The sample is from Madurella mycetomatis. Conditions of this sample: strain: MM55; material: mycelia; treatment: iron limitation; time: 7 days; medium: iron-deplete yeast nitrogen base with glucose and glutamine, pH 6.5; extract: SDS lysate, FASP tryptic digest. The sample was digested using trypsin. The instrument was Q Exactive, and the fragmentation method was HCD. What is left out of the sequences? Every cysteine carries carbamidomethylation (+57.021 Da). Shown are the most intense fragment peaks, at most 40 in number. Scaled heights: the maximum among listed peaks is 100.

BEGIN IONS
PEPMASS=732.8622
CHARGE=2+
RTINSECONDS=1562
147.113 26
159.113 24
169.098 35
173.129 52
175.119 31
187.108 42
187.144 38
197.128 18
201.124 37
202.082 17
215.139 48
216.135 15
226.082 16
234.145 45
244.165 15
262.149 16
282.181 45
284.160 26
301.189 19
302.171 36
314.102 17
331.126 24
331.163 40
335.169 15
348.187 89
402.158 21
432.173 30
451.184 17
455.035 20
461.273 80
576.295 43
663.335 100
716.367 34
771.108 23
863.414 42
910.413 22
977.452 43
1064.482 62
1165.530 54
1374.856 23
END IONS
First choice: VSLTSNEASDLNSK
Confidence: confident
Alternative assignments: none in contention
Modifications: none
Chemical formula: C59H101N17O26
Theoretical neutral mass: 1463.7104 Da
Share of listed intensity explained: 82%
Bond coverage: 11 of 13
Protein: H/ACA ribonucleoprotein complex subunit 2 (MMYC01_200362, A0A175WJI6)
Position in protein: 102-115
Precursor neutral mass: 1463.710 Da
Explained peaks:
| m/z | ion |
|---|---|
| 147.113 | y1 |
| 159.113 | a2 |
| 169.098 | b2-H2O |
| 173.129 | int SL-CO |
| 187.108 | b2 |
| 187.144 | int LT-CO |
| 197.128 | int LT-H2O |
| 201.124 | int SL |
| 202.082 | int SN |
| 215.139 | int LT |
| 216.135 | y2-H2O |
| 234.145 | y2 |
| 282.181 | b3-H2O |
| 284.160 | int SLT-H2O |
| 302.171 | int SLT |
| 331.126 | int SNE |
| 331.163 | y3-NH3 |
| 348.187 | y3 |
| 432.173 | int TSNE |
| 461.273 | y4 |
| 576.295 | y5 |
| 663.335 | y6 |
| 716.367 | y7-H2O |
| 863.414 | y8 |
| 977.452 | y9 |
| 1064.482 | y10 |
| 1165.530 | y11 |